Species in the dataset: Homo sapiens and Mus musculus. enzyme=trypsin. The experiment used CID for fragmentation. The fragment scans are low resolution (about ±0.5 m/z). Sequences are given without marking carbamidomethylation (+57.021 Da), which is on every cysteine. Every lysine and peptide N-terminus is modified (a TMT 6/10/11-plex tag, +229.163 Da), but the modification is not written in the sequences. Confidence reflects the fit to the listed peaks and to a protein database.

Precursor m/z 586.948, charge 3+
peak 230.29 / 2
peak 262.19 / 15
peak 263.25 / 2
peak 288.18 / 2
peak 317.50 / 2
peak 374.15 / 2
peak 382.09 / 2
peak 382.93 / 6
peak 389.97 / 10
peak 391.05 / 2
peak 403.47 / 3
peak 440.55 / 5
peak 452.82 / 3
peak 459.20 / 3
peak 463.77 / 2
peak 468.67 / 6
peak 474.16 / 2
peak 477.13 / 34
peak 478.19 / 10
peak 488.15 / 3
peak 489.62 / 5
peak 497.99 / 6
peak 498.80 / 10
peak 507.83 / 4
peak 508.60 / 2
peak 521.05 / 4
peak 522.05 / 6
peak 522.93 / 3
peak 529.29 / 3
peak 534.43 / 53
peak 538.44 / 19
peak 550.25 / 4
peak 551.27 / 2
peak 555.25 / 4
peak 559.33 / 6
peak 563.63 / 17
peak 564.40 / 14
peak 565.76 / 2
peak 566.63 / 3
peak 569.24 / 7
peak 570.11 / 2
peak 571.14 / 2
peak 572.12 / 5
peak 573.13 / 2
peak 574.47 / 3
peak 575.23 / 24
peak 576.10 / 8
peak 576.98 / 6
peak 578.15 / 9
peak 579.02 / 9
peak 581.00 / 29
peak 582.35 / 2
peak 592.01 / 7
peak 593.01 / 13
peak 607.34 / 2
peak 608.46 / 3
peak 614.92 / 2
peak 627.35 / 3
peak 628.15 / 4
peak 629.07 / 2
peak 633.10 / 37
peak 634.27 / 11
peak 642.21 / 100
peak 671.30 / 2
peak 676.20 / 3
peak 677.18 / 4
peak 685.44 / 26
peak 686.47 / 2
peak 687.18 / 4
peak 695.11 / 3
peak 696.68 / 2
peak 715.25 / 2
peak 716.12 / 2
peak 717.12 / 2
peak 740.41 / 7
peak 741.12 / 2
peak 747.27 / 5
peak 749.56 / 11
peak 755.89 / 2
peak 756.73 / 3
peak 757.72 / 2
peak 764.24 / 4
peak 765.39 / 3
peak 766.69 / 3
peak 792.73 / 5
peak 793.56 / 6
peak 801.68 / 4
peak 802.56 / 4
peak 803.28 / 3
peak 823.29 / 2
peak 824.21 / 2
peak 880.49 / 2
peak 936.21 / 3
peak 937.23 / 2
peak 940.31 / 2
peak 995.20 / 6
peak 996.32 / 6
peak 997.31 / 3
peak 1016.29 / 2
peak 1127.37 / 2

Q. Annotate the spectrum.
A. {"y2+ +SR": 262.19, "y3+ +Q": 389.97, "y4+ +S": 477.13, "y6+ +GV": 633.10, "y7+ +M": 764.24, "y9+ +GD": 936.21, "y9++": 468.67, "b2+ +YQ": 521.05, "b4+ +SS": 695.11, "b5+ +Q": 823.29, "b7+ +GD": 995.20, "b8++ +M": 563.63, "b10++ +GV": 642.21, "b11++ +S": 685.44, "b12++ +Q": 749.56, "parent-H2O+++": 581.00, "y3+ M+1": 391.05, "y4+ M+1": 478.19, "y6+ M+1": 634.27, "y9+ M+1": 937.23}

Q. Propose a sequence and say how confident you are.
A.
  YQSSQGDMGVSQSR, 99%

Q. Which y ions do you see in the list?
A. y2, y3, y4, y6, y7 and y9.

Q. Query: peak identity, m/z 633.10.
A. m/z 633.10 is identified as y6+, representing the last 6 residues (GVSQSR), charge 1+.

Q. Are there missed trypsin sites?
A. None.